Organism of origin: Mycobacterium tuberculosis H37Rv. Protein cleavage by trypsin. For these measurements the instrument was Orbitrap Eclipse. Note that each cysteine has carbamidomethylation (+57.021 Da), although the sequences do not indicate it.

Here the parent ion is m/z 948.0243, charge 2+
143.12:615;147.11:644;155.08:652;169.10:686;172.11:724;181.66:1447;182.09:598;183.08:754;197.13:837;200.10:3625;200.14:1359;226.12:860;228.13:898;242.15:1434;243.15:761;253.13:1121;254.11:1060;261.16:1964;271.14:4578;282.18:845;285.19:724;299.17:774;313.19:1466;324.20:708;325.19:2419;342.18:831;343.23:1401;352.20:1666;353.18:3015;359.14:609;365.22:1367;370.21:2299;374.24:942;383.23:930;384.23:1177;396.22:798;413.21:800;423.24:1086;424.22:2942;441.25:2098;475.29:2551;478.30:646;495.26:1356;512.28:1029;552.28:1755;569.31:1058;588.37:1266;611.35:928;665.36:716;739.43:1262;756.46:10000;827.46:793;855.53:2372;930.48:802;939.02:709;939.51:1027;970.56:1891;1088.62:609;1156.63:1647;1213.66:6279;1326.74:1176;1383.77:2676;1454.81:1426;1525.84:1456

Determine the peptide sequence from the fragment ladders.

Given a precursor m/z of 948.0243 and a charge of 2+, the neutral mass equals 1894.034 Da.

y series, reading in from the C-terminus, initial value water plus a proton (19.018):
y1 147.11: +128.09 = K
y2 261.16: +114.05 = N
y3 374.24: +113.08 = L/I
y4 475.29: +101.05 = T
y5 588.37: +113.08 = L/I
y7 756.46: +168.09 = a gap that may be A + P (this step gives no order)
y8 855.53: +99.07 = V
y9 970.56: +115.03 = D
y10 1156.63: +186.07 = W
y11 1213.66: +57.03 = G
y12 1326.74: +113.08 = L/I
y13 1383.77: +57.03 = G
y14 1454.81: +71.04 = A
y15 1525.84: +71.03 = A
From the final y ion to the whole peptide (MH+): 369.20 = residues not identified by this step

Here is the b series, read from the N-terminus and starting from a proton (1.007):
b2 200.10: +199.09 = a gap that may be A + Q (this step gives no order)
b3 271.14: +71.04 = A
b4 370.21: +99.07 = V
b5 441.25: +71.04 = A
b6 512.28: +71.03 = A
b7 569.31: +57.03 = G

So far the sequence reads [199.09 Da]AVAAGLGWDV[168.09 Da]LTLNK, with masses in place of the unread parts. Read L as L or I.

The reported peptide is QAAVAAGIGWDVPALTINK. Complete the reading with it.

QA accounts for the 199.09 gap (calc. 199.096).
PA accounts for the 168.09 gap (calc. 168.090).
The peptide's calculated mass is 1894.031 Da.

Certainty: 0.99
Assigned peaks:
147.11: y1
169.10: internal PA
172.11: a2
182.09: b2-H2O
183.08: b2-NH3
197.13: internal VP
200.10: b2
200.14: internal IN-CO
228.13: internal IN
242.15: internal AAV
243.15: a3
253.13: b3-H2O
254.11: b3-NH3
261.16: y2
271.14: b3
282.18: internal PAL
299.17: internal VAAG
313.19: internal AAVA
352.20: b4-H2O
353.18: b4-NH3
359.14: internal GWD
370.21: b4
374.24: y3
383.23: internal PALT
423.24: b5-H2O
424.22: b5-NH3
441.25: b5
475.29: y4
495.26: b6-NH3
512.28: b6
552.28: b7-NH3
569.31: b7
588.37: y5
665.36: b8-NH3
739.43: y7-NH3
756.46: y7
855.53: y8
939.02: precursor-H2O²⁺
939.51: precursor-NH3²⁺
970.56: y9
1156.63: y10
1213.66: y11
1326.74: y12
1383.77: y13
1454.81: y14
1525.84: y15